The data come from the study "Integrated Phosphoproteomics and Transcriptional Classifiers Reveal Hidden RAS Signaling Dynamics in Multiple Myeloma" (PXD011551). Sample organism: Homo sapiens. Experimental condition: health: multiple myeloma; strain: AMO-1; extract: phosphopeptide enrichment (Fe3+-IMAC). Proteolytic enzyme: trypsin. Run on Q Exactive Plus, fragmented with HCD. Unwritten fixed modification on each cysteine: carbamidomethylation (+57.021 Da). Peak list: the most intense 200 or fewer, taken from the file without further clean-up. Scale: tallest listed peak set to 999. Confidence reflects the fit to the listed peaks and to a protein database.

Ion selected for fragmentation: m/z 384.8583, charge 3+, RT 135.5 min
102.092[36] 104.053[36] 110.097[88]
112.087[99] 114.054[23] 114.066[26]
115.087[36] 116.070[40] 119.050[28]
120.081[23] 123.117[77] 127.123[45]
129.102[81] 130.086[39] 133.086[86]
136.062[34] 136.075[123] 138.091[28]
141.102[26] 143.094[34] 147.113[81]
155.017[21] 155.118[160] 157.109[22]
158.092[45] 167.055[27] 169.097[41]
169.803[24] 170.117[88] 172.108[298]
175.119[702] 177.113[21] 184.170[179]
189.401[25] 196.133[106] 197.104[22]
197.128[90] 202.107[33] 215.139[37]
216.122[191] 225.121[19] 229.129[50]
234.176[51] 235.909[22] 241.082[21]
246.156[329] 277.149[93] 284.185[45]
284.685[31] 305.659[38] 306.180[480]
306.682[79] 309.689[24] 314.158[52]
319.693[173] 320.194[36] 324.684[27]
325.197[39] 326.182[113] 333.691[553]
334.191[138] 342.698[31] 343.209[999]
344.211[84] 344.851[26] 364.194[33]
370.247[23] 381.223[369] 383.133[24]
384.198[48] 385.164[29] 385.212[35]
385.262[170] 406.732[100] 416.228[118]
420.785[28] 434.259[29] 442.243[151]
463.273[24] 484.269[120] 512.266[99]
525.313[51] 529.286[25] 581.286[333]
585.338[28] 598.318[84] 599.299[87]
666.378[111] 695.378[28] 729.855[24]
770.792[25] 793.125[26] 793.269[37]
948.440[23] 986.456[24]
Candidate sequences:
#1 ELRMS[Phospho]LPAR (0.99)
PTMs: phosphorylation on S5
Chemical formula: C45H82N15O16PS
Calculated monoisotopic mass: 1151.5522 Da
Precursor error: +0.7 ppm
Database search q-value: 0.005
Interpreted peaks:
- imm. M, 104.053
- imm. R-17, 112.087
- y_1-18, 157.109
- y_1-17, 158.092
- y_3(2+), 172.108
- y_1, 175.119
- a_2, 215.139
- b_2-18, 225.121
- y_2-17, 229.129
- y_2, 246.156
- y_3-18, 325.197
- y_3-17, 326.182
- y_3, 343.209
- y_3 M+1, 344.211
- b_3-18, 381.223
- y_7-98(2+), 406.732
- y_8-98(2+), 463.273
- y_8(2+), 512.266
- y_5-98, 525.313
- b_5-98, 599.299